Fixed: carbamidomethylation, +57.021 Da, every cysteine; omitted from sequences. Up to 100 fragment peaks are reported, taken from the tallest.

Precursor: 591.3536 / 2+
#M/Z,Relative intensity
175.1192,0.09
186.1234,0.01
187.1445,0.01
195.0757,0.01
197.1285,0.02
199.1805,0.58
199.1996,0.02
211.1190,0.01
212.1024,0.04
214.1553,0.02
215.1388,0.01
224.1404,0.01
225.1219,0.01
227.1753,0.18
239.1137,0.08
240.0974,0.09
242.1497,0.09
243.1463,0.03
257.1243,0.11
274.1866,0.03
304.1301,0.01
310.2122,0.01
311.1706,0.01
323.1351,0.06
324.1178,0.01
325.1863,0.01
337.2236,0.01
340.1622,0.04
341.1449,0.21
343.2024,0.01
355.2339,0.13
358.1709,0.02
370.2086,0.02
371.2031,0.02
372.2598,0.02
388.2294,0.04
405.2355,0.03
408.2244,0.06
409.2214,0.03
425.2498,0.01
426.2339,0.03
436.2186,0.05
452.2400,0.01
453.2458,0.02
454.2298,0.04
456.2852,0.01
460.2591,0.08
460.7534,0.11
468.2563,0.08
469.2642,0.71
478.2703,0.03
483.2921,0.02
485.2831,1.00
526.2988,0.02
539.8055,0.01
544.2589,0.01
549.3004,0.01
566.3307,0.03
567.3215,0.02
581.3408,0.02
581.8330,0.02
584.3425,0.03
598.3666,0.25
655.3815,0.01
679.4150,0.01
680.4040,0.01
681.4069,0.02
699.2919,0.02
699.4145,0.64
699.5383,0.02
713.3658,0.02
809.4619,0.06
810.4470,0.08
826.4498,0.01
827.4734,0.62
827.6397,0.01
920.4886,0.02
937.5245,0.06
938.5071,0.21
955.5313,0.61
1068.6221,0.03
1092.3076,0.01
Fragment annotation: y1 = 175.1192, y2 = 274.1866, y3 = 388.2294, y4 = 485.2831, y5 = 598.3666, y6 = 699.4145, y7 = 827.4734, y8 = 955.5313, y8^2+ = 478.2703, y9 = 1068.6221, b2 = 227.1753, b3 = 355.2339, b4 = 483.2921, b5 = 584.3425, y3-NH3 = 371.2031, y4-NH3 = 468.2563, y5-NH3 = 581.3408, y6-H2O = 681.4069, y7-H2O = 809.4619, y7-NH3 = 810.4470, y7-H2O^2+ = 405.2355, y8-H2O = 937.5245, y8-NH3 = 938.5071, y8-H2O^2+ = 469.2642, y9-NH3^2+ = 526.2988, b3-H2O = 337.2236, b5-H2O = 566.3307, b6-H2O = 679.4150, b6-NH3 = 680.4040, a2 = 199.1805, internal TL-CO = 187.1445, internal TL-H2O = 197.1285, internal PN = 212.1024, internal IQ-CO = 214.1553, internal TL = 215.1388, internal IQ = 242.1497, internal QQ = 257.1243, internal PNV = 311.1706, internal LPN = 325.1863, internal QQT-H2O = 340.1622, internal QQT = 358.1709, internal IQQ = 370.2086, internal TLPN = 426.2339
Candidates: {"LIQQTLPNVR": 0.99}
Mods: none; Chemical formula: C52H92N16O15; Matched intensity: 83%; Cleavages seen: 9 of 9; Protein match: Malonyl CoA-acyl carrier protein transacylase (fabD, O67041); Protein positions: 299-308; Neutral mass: 1180.693 Da; Residues whose order the peaks leave open: none

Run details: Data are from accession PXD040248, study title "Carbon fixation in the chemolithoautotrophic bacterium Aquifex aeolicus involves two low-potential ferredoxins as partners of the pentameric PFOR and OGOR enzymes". Species: Aquifex aeolicus. Sample details: strain: VF5; material: cells; medium: SME mineral medium with H2/CO2 and thiosulfate; time: late exponential phase; extract: soluble fraction. Protein digestion was performed with trypsin. Instrument and fragmentation method: Q Exactive, HCD.